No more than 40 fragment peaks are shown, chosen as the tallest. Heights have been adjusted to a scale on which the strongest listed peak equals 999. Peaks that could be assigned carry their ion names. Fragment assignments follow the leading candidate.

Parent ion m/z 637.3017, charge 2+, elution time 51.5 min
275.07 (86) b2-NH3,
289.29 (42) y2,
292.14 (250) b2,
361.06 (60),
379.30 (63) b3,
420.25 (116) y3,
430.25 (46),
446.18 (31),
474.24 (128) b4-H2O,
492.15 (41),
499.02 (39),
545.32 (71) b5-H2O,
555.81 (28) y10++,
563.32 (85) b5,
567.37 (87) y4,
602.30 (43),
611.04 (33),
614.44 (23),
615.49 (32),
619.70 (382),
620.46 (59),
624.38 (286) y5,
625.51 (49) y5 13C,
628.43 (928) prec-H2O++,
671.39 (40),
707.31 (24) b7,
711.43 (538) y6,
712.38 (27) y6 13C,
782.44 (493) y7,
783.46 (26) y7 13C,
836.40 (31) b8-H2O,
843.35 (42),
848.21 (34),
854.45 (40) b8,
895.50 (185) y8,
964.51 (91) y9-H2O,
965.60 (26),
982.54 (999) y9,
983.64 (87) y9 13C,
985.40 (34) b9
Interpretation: YQSLASGFMNR, 99%
Mods: none
Chemical formula: C55H84N16O17S
Precursor error: -2.6 ppm
Matched intensity: 84%
Bond coverage: 9 of 10
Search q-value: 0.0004
Stretches of unproven order: N10-R11

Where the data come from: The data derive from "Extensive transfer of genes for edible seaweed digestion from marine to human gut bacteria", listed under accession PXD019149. In terms of species, the sample is from Bacteroides thetaiotaomicron. Bacteroides thetaiotaomicron strain 3731 was grown on seaweed-derived carrageenan or galactose as the sole carbon source, in triplicate. Soluble, secreted and membrane proteomes were enriched and analysed by LC-MS/MS to find proteins used in seaweed polysaccharide degradation. Sample details: strain: 3731. The protease used was trypsin. Instrument: LTQ Orbitrap Classic; fragmentation: CID. The fragment scans are low resolution (about ±0.5 m/z).